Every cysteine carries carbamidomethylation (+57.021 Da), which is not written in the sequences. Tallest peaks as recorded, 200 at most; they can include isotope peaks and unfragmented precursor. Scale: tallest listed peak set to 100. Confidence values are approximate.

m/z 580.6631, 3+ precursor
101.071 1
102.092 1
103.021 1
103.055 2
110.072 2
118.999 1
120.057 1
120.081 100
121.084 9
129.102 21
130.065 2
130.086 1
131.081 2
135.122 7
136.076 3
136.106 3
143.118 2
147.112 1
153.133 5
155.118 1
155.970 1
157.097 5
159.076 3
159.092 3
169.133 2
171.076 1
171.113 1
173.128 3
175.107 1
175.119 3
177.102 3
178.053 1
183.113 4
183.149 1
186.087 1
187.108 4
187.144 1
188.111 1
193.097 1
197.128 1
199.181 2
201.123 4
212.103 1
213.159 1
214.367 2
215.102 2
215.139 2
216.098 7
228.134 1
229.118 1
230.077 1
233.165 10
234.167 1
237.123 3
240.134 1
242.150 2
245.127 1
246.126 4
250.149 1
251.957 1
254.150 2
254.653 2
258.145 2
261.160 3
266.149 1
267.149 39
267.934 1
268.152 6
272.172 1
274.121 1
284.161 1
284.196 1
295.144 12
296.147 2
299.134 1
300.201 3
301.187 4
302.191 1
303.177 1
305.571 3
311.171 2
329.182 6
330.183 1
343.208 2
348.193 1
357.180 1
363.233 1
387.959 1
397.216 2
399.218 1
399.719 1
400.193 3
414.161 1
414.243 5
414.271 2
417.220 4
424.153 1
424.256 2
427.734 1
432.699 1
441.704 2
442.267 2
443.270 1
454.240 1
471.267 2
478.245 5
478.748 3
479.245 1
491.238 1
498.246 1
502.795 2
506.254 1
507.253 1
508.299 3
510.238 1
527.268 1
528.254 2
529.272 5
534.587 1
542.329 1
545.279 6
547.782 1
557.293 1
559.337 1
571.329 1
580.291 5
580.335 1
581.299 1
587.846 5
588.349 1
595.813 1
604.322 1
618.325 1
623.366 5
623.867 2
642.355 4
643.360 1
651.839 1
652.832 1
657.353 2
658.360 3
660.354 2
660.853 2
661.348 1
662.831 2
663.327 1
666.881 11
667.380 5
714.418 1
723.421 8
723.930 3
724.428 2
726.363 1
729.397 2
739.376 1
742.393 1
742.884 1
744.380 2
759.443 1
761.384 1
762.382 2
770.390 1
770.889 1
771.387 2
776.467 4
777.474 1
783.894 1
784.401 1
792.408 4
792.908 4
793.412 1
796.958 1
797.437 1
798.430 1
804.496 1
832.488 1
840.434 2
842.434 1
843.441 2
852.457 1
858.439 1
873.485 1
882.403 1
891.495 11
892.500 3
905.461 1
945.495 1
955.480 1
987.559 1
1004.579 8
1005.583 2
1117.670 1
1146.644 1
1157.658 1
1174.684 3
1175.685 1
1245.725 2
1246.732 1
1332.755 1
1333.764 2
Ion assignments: imm(F) at 120.08, imm(F) 13C at 121.08, int. SA-CO at 131.08, y1-H2O at 135.12, y1-NH3 at 136.11, int. GL-CO at 143.12, y1 at 153.13, int. SA at 159.08, int. GL at 171.11, int. LS-CO at 173.13, int. LS-H2O at 183.11, int. LS at 201.12, int. SAG at 216.10, int. ID at 229.12, int. DN at 230.08, int. FL-CO at 233.17, int. FL-CO 13C at 234.17, int. AGL at 242.15, int. DK(+6) at 250.15, int. FL at 261.16, a2 at 267.15, a2 13C at 268.15, int. GLI at 284.20, b2 at 295.14, b2 13C at 296.15, y2 at 300.20, int. LSAG at 329.18, int. FLS-H2O at 330.18, int. FLS at 348.19, int. IDK(+6) at 363.23, y3-NH3 at 397.22, int. GLID at 399.22, y3 at 414.24, y8++ at 502.80, y4 at 529.27, y9++ at 559.34, y10++ at 587.85, y10++ 13C at 588.35, y11++ at 623.37, y11++ 13C at 623.87, y5 at 642.36, y5 13C at 643.36, y12++ at 666.88, y12++ 13C at 667.38, y13-H2O++ at 714.42, y13++ at 723.42, y13++ 13C at 723.93, y13++ 13C2 at 724.43, y6-NH3 at 759.44, y6 at 776.47, y6 13C at 777.47, y14++ at 796.96, y7-H2O at 873.49, y7 at 891.50, y7 13C at 892.50, y8-NH3 at 987.56, y8 at 1004.58, y8 13C at 1005.58, y9 at 1117.67, y10-NH3 at 1157.66, y10 at 1174.68, y10 13C at 1175.69, y11 at 1245.73, y11 13C at 1246.73, y12 at 1332.76
Peptide: FFLSAGLIDK(+6)IDNFK(+6)
Conf.: almost certain
Calculated mass: 1738.9697 Da | Precursor mass error: -1.3 ppm | Share of listed intensity explained: 61% | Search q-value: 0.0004 | Protein's organism: Mus musculus | Residues the ladder does not order: none

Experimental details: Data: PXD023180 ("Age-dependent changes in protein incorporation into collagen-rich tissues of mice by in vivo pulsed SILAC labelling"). The sample was taken from Mus musculus. Sample conditions: treatment: pulsed SILAC heavy lysine diet. The proteins had been digested by trypsin. The spectra were recorded with HCD fragmentation.